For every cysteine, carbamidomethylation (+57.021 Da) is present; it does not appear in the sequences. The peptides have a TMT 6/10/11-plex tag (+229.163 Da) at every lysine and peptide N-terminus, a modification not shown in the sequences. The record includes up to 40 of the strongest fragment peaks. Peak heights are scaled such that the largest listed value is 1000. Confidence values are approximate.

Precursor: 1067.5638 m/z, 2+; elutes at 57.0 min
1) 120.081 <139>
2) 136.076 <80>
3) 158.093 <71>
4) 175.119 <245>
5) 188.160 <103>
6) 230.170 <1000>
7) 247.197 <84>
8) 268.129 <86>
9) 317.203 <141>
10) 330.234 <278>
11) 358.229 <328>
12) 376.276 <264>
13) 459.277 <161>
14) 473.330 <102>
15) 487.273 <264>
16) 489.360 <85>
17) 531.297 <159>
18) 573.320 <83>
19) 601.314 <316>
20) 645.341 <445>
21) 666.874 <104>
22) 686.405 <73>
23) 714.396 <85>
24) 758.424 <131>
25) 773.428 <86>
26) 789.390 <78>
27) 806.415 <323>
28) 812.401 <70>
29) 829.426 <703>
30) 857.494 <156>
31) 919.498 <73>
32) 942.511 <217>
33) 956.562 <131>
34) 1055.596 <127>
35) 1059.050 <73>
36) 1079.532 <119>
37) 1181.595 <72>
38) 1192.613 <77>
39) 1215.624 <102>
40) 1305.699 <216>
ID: QENLDLICIPTSFQAR
Confidence in the match: almost certain
Chemical formula: C90[13C]4H153N24[15N]O29S; Explained intensity: 70%; Bond coverage: 10 of 15; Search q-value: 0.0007; Organism: Mus musculus; Stretches of unproven order: P10-A15
Identified fragments:
230.170  whole tag
829.426  b5
358.229  b1
806.415  y7
601.314  b3
330.234  a1
487.273  b2
175.119  y1
942.511  b6
1305.699  y11
459.277  a2
120.081  Imm-F
1055.596  b7
1079.532  y9
1215.624  b8
714.396  b4
573.320  a3
789.390  y7-17
1192.613  y10
1059.050  precursor-17^2
919.498  y8
686.405  a4
158.093  y1-17
812.401  b5-17

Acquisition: The sample originates from Mus musculus. Sample conditions: strain: C57BL/6 background; material: tibialis anterior muscle; health: mixed: healthy and Duchenne muscular dystrophy models; time: 16 weeks of age; multiplexed genotypes: wild type, mdx, mdx52 (3 mice each); fraction: IEF fraction 35. The sample was digested using trypsin. How were the spectra acquired? On Q Exactive, using HCD.